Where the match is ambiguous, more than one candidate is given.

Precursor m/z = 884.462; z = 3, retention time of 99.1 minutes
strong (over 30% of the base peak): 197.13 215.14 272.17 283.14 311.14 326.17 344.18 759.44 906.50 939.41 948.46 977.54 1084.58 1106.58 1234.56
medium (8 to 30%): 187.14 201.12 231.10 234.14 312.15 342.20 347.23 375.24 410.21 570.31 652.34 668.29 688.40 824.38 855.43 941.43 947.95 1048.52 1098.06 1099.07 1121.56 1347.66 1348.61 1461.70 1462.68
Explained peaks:
187.14  a2
197.13  b2-H2O
215.14  b2
326.17  b3-H2O
342.20  int. EIV
344.18  b3
855.43  y7
948.46  y16++
1048.52  y18++
1098.06  y19++
1234.56  y10
1347.66  y11
1461.70  y12
First choice: LTEIVSLPSHLNISYEDFFSALR 0.90
Mods: none
Molecular formula: C122H187N29O37
Source protein: Dehydrodolichyl diphosphate synthase complex subunit NUS1 (NUS1, Q96E22)
Order taken from the database: L1-T2, S6-L7, P8-L11, S14-E16, D17-R23
Likely co-fragmented peptide: FYVPPTQEDGVDPVEAFAQNVLSK, 3+, precursor 884.10. Ions: y2 234.14, b2 311.14, y3 347.23, b3 410.21, y6 688.40, y7 759.44, y8 906.50, y9 977.54, y10 1106.58

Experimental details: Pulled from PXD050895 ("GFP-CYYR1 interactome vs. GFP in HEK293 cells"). The specimen is from Homo sapiens. Conditions of this sample: strain: HEK293; material: cell lysate; extract: GFP-Trap affinity pull-down. The peptides come from proteins digested with trypsin. The fragmentation method was HCD, and the measurements were made on Q Exactive HF-X.